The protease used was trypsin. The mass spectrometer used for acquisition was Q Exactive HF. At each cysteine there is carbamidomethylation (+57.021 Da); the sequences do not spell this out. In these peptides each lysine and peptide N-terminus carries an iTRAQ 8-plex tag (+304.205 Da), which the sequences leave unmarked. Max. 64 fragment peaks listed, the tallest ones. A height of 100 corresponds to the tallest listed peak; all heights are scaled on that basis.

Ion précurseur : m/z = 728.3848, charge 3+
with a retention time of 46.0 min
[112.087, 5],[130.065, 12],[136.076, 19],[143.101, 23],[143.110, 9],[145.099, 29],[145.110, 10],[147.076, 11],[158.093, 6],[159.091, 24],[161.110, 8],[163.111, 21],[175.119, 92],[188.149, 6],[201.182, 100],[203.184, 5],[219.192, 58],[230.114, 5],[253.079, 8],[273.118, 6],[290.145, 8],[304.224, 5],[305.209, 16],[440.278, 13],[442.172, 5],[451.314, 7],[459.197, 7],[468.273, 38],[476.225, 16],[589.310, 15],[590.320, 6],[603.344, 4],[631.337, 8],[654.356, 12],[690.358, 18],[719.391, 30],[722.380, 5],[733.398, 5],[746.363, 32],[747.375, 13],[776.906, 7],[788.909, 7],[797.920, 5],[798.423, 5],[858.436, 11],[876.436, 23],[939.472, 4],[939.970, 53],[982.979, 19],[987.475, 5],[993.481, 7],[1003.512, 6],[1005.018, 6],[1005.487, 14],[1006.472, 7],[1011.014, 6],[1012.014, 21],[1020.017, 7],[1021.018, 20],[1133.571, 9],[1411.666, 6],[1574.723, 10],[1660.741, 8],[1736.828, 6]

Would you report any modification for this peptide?
Nope.

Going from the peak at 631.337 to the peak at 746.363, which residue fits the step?
Delta = 115.026; match: aspartate (D) (residue mass 115.027).

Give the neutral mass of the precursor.
The expression (m/z − 1.00728) × 3 evaluates to 2182.133 Da.

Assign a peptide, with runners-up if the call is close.
1. YYDKEWTLWDR 0.99

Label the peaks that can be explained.
175.119 y1 | 290.145 y2 | 476.225 y3 | 589.310 y4 | 690.358 y5 | 876.436 y6 | 719.391 y8^2 | 776.906 y9^2 | 858.436 y10^2 | 468.273 b1 | 631.337 b2 | 746.363 b3 | 654.356 b5^2 | 797.920 b7^2 | 1005.018 b10^2 | 158.093 y1-NH3 | 273.118 y2-NH3 | 459.197 y3-NH3 | 987.475 y7-H2O | 788.909 b7-H2O^2 | 440.278 a1 | 603.344 a2 | 722.380 p-H2O^3 | 112.087 immonium R-NH3 | 136.076 immonium Y | 159.091 immonium W | 305.209 intact tag | 798.423 b7^2 iso1

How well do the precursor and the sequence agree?
The theoretical value, m/z 728.3842, yields a relative error of +0.8 ppm.

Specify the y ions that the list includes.
y1, y2, y3, y4, y5, y6, y8, y9 and y10.